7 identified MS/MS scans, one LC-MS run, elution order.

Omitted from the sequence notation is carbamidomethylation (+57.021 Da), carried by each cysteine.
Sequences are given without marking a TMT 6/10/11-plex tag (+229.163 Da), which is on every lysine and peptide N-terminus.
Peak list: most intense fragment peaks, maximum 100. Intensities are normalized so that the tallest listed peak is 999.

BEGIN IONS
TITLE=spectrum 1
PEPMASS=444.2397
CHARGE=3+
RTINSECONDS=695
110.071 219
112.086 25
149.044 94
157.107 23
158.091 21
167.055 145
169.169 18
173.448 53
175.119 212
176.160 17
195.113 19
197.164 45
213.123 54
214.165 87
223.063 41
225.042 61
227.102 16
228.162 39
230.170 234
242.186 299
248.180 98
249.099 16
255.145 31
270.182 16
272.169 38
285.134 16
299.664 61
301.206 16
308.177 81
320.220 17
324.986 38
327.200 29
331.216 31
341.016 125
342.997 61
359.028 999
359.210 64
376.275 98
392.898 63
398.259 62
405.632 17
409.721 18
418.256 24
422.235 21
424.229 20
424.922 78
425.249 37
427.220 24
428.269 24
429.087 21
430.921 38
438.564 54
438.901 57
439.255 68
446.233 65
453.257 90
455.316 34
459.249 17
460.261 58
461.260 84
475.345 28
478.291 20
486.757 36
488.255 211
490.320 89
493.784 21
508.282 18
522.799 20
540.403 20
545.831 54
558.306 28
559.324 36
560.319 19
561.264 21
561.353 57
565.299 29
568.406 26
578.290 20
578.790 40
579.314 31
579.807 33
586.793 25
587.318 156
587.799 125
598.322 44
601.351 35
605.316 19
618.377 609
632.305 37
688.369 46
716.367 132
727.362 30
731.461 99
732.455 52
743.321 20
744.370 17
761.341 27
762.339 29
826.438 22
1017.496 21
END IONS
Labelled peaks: y1 +R 175.119, y2 +R 331.216, y3 +F 478.291, y4 2+ +H 308.177, y6 2+ +VE 422.235, y7 2+ +E 486.757, b1 +E 359.210, b2 +E 488.255, b3 +V 587.318, b4 +E 716.367, b5 2+ +H 427.220, b7 2+ +FR 578.790, y1-H2O 157.107, y1-NH3 158.091, y3-NH3 461.260, y4-NH3 598.322, y4-NH3 2+ 299.664, y5-NH3 727.362, y6-NH3 826.438, a2 460.261, a3 559.324, a4 688.369, precursor-NH3 3+ 438.564, imm H 110.071, imm R-NH3 112.086, whole tag 230.170, precursor-NH3 3+ M+1 438.901
Best candidate: EEVEHFRR
Est. probability: 99%
Elemental formula: C55[13C]4H92N17[15N]O17
Order not fixed by the main ion series: none

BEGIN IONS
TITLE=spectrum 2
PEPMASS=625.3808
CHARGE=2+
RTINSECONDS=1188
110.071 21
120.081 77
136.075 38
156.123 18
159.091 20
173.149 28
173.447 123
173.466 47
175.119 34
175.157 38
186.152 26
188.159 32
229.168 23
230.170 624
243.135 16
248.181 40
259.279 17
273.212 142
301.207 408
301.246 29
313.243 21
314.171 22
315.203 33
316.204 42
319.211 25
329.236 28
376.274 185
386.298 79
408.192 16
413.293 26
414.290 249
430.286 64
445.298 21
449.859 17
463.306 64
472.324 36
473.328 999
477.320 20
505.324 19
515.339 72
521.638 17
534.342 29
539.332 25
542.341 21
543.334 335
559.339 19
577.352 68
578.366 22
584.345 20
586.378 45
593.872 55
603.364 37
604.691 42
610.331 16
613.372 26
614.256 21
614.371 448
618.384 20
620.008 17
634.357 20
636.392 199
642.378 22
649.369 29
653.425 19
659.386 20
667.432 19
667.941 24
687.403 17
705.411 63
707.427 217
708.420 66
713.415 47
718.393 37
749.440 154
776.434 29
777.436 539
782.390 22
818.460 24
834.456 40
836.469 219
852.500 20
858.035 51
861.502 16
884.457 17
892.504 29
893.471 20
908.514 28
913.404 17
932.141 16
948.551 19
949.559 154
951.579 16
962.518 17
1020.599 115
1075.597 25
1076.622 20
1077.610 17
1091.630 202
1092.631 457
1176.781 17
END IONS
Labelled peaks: y1 +K 376.274, y2 +P 473.328, y3 +Y 636.392, y4 +A 707.427, y5 +E 836.469, y6 +I 949.559, b1 +A 301.207, b2 +I 414.290, b3 +E 543.334, b4 +A 614.371, b5 +Y 777.436, y3-H2O 618.384, y5-H2O 818.460, a1 273.212, a2 386.298, a3 515.339, a4 586.378, a5 749.440, int(IE) 243.135, int(IEA) 314.171, imm Y 136.075, whole tag 230.170
Best candidate: AIEAYPK
Est. probability: 99%
Elemental formula: C53[13C]8H98N10[15N]2O15
Order not fixed by the main ion series: none

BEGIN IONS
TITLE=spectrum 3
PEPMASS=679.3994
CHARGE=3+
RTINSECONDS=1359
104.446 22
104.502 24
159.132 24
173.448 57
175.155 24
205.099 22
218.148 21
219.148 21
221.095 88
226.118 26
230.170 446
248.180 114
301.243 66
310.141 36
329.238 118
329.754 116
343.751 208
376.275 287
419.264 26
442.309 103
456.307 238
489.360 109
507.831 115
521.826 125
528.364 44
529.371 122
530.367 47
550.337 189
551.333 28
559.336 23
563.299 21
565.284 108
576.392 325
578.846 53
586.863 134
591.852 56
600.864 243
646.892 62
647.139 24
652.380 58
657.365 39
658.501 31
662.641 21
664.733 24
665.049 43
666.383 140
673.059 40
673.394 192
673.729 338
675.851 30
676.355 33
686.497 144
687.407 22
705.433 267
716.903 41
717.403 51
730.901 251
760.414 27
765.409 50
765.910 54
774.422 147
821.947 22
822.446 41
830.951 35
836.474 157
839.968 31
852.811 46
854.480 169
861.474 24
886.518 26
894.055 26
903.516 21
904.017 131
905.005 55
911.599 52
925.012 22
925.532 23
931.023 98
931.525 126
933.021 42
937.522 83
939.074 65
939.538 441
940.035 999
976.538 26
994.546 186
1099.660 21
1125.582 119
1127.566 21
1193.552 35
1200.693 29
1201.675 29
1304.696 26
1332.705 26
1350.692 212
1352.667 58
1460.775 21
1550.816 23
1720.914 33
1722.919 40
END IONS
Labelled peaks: y1 +K 376.275, y2 +L 489.360, y3 +S 576.392, y4 +E 705.433, y5 +M 836.474, y6 +T 937.522, y7 +G 994.546, y8 +M 1125.582, y8 2+ 563.299, y10 +PQ 1350.692, y10 2+ 675.851, y11 2+ +K 854.480, b1 +V 329.238, b2 +K 686.497, b2 2+ 343.751, b4 +PQ 911.599, b4 2+ 456.307, b5 2+ +M 521.826, b6 +G 1099.660, b6 2+ 550.337, b7 2+ +T 600.864, b8 2+ +M 666.383, b9 2+ +E 730.901, b10 2+ +S 774.422, b11 2+ +L 830.951, y7-H2O 976.538, b7-H2O 2+ 591.852, b10-H2O 2+ 765.409, b10-NH3 2+ 765.910, b11-H2O 2+ 821.947, b11-NH3 2+ 822.446, a1 301.243, a2 658.501, precursor-H2O 3+ 673.394, precursor-NH3 3+ 673.729, int(PQ) 226.118, whole tag 230.170, y10 2+ M+1 676.355
Best candidate: VKPQMGTMESLK
Est. probability: 99%
Elemental formula: C81[13C]12H161N18[15N]3O24S2
Order not fixed by the main ion series: P3-Q4

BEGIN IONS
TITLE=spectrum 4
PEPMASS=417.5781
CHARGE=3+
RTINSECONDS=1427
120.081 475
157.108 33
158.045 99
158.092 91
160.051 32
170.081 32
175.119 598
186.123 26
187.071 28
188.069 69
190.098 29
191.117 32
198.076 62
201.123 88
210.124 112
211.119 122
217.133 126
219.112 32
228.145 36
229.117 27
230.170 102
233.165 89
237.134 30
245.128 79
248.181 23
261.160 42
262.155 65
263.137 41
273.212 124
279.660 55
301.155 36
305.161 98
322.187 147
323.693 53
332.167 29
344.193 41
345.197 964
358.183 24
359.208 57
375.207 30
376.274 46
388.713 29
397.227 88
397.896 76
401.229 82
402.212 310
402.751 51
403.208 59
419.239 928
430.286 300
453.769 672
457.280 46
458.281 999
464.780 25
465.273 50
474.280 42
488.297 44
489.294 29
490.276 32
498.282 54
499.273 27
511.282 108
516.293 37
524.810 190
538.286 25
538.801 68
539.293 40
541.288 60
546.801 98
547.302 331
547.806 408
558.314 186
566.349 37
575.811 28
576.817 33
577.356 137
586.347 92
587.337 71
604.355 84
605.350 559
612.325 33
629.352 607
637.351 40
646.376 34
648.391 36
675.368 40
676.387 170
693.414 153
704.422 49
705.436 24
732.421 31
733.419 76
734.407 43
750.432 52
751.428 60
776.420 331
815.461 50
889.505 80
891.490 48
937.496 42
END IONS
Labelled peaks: y1 +R 175.119, y2 +F 322.187, y3 +P 419.239, y3 2+ 210.124, y5 +AR 646.376, y5 2+ 323.693, y6 2+ +F 397.227, y7 2+ +L 453.769, b1 +D 345.197, b2 +L 458.281, b3 +F 605.350, b4 +A 676.387, b6 2+ +RP 465.273, y1-H2O 157.108, y1-NH3 158.092, y2-NH3 305.161, y3-H2O 401.229, y3-NH3 402.212, y4-NH3 558.314, y4-NH3 2+ 279.660, y5-NH3 629.352, y6-NH3 776.420, y6-NH3 2+ 388.713, y7-NH3 889.505, b3-H2O 587.337, b5-NH3 815.461, a2 430.286, a3 577.356, a4 648.391, int(FA-CO) 191.117, int(PF-CO) 217.133, int(FA) 219.112, int(AR) 228.145, int(LF-CO) 233.165, int(PF) 245.128, int(LF) 261.160, int(LFAR) 488.297, imm F 120.081, whole tag 230.170
Best candidate: DLFARPFR
Est. probability: 99%
Elemental formula: C56[13C]4H92N15[15N]O13
Order not fixed by the main ion series: none

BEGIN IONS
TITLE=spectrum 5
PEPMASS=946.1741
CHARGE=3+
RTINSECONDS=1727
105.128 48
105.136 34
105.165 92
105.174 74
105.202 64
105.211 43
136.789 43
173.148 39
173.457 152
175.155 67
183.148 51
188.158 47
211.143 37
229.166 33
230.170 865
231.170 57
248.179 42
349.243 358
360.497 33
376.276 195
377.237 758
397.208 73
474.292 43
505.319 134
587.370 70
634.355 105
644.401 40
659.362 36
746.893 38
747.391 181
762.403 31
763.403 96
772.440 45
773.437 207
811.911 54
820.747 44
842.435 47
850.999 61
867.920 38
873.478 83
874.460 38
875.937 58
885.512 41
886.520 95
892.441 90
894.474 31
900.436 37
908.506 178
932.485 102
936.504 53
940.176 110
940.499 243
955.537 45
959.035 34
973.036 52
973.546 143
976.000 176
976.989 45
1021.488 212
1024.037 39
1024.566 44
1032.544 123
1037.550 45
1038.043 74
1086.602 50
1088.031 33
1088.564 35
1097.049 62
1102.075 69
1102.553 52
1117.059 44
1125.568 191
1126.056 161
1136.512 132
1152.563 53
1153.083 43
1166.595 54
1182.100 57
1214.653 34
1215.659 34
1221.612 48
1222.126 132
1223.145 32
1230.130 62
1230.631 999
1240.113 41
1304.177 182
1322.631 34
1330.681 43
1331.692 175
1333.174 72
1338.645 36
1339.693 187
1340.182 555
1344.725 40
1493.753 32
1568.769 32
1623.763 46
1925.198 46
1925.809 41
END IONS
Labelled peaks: y1 +K 376.276, y2 +E 505.319, y3 +E 634.355, y4 +E 763.403, y5 +E 892.441, y6 +E 1021.488, y7 +D 1136.512, y8 +K 1493.753, y8 2+ 747.391, y9 2+ +E 811.911, y10 2+ +Q 875.937, y11 2+ +L 932.485, y12 2+ +S 976.000, y13 2+ +I 1032.544, y14 2+ +E 1097.049, y15 2+ +G 1125.568, y16 2+ +L 1182.100, y17 2+ +P 1230.631, b1 +F 377.237, b2 +P 474.292, b3 +L 587.370, b4 +G 644.401, b5 +E 773.437, b6 +I 886.520, b7 +S 973.546, b11 2+ 850.999, b12 2+ +D 908.506, b13 2+ +E 973.036, b14 2+ +E 1037.550, b15 2+ +E 1102.075, b16 2+ +E 1166.595, y13-NH3 2+ 1024.037, y14-NH3 2+ 1088.564, y15-NH3 2+ 1117.059, y17-H2O 2+ 1221.612, b7-H2O 955.537, b17-H2O 2+ 1222.126, a1 349.243, precursor-H2O 3+ 940.176, precursor-NH3 3+ 940.499, int(PL-CO) 183.148, int(PL) 211.143, int(PLGE) 397.208, whole tag 230.170, b14 2+ M+1 1038.043
Best candidate: FPLGEISLQEKDEEEEEK
Est. probability: 99%
Elemental formula: C117[13C]12H205N24[15N]3O43
Order not fixed by the main ion series: none

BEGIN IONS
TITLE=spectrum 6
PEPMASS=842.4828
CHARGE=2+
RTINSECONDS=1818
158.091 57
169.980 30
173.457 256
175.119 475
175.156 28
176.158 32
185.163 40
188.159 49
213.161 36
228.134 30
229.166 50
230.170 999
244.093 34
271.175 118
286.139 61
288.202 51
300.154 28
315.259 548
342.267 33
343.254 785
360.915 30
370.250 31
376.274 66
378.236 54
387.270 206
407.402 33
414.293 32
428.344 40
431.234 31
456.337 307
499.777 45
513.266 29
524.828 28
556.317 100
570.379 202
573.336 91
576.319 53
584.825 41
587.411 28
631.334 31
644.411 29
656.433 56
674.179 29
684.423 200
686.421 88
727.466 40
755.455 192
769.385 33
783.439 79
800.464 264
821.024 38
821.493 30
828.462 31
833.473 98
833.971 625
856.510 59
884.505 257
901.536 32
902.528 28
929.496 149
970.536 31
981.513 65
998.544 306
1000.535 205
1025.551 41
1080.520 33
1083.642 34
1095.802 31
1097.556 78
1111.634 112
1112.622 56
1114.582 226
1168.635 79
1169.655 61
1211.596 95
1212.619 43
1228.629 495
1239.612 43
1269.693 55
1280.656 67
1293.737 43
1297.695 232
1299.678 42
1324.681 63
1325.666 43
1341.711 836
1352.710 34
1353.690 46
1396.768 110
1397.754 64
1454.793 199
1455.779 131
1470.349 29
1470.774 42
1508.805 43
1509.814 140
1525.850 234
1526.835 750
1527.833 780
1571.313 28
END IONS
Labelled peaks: y1 +R 175.119, y2 +L 288.202, y3 +V 387.270, y5 +GE 573.336, y6 +L 686.421, y7 +N 800.464, y8 +E 929.496, y9 +A 1000.535, y10 +N 1114.582, y11 +N 1228.629, y12 +L 1341.711, b1 +I 343.254, b2 +L 456.337, b3 +N 570.379, b4 +N 684.423, b5 +A 755.455, b6 +E 884.505, b7 +N 998.544, b8 +L 1111.634, b9 +G 1168.635, b10 +E 1297.695, b11 +V 1396.768, y1-NH3 158.091, y2-NH3 271.175, y3-NH3 370.250, y5-NH3 556.317, y7-NH3 783.439, y10-NH3 1097.556, y11-NH3 1211.596, y12-NH3 1324.681, b7-NH3 981.513, b10-NH3 1280.656, a1 315.259, a2 428.344, a5 727.466, a6 856.510, a10 1269.693, precursor-H2O 2+ 833.473, precursor-NH3 2+ 833.971, int(VL-CO) 185.163, int(VL) 213.161, int(LN) 228.134, int(EN) 244.093, int(GEV) 286.139, int(LGE) 300.154, whole tag 230.170
Best candidate: ILNNAENLGEVLR
Est. probability: 99%
Elemental formula: C70[13C]4H127N20[15N]O23
Order not fixed by the main ion series: none

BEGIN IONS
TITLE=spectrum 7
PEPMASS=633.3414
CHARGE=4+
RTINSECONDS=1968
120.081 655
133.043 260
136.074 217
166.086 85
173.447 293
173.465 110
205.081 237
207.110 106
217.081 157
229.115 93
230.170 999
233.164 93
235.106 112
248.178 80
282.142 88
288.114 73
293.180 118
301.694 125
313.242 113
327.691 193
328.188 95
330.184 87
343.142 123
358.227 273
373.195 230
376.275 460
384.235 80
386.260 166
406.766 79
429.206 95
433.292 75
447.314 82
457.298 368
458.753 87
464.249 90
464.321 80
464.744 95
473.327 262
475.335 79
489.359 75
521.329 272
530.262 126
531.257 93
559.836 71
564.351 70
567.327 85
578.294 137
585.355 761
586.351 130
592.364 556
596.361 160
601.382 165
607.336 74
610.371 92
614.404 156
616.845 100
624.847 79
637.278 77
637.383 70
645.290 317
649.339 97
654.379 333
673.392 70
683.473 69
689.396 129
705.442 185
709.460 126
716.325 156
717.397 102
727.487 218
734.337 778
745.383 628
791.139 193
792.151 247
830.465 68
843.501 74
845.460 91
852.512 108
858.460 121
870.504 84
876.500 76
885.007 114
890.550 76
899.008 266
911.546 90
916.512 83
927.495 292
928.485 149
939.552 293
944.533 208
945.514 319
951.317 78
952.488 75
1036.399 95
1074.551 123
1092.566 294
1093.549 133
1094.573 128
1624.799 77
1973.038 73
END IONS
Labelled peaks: y2 +DA 205.081, y6 637.278, y7 +P 734.337, b1 +Q 358.227, b2 +V 457.298, b3 +Q 585.355, b4 +C 745.383, b5 +I 858.460, b6 +S 945.514, b7 +F 1092.566, b11 2+ 899.008, y3-H2O 288.114, y7-H2O 716.325, b6-H2O 927.495, b6-NH3 928.485, b7-H2O 1074.551, int(PPS) 282.142, int(PPSFT) 530.262, int(AYK) 592.364, int(PPSFTD) 645.290, int(IAYK) 705.442, imm F 120.081, imm C(cam) 133.043, imm Y 136.074, whole tag 230.170
Best candidate: QVQCISFIAYKPPSFTDA
Est. probability: 99%
Elemental formula: C111[13C]8H182N24[15N]2O32S
Order not fixed by the main ion series: I8-K11, P13-T16, D17-A18

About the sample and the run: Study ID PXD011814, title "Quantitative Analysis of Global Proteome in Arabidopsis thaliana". The sample originates from Arabidopsis thaliana. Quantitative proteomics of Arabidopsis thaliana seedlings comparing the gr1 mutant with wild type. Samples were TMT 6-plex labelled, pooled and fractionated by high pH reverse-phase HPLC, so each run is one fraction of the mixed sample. Conditions of this sample: material: seedling. The proteins had been digested by trypsin. The peptide ions were fragmented by HCD; the mass spectrometer was Q Exactive.